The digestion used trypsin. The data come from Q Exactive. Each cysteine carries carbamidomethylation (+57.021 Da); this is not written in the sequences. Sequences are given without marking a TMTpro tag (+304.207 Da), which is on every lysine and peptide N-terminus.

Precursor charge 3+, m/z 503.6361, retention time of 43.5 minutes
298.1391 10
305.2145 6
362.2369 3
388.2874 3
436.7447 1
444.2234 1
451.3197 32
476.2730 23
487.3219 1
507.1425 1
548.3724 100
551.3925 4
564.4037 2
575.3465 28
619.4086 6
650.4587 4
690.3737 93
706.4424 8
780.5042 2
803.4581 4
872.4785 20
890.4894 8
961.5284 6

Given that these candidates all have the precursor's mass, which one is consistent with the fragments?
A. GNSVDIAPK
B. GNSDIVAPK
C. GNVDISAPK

Candidate C, GNVDISAPK.

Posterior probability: 99%
Peak labels: 451.3197 = y_1, 548.3724 = y_2, 619.4086 = y_3, 706.4424 = y_4, 362.2369 = b_1, 575.3465 = b_3, 690.3737 = b_4, 803.4581 = b_5, 890.4894 = b_6, 961.5284 = b_7, 872.4785 = b_6-H2O, 305.2145 = whole tag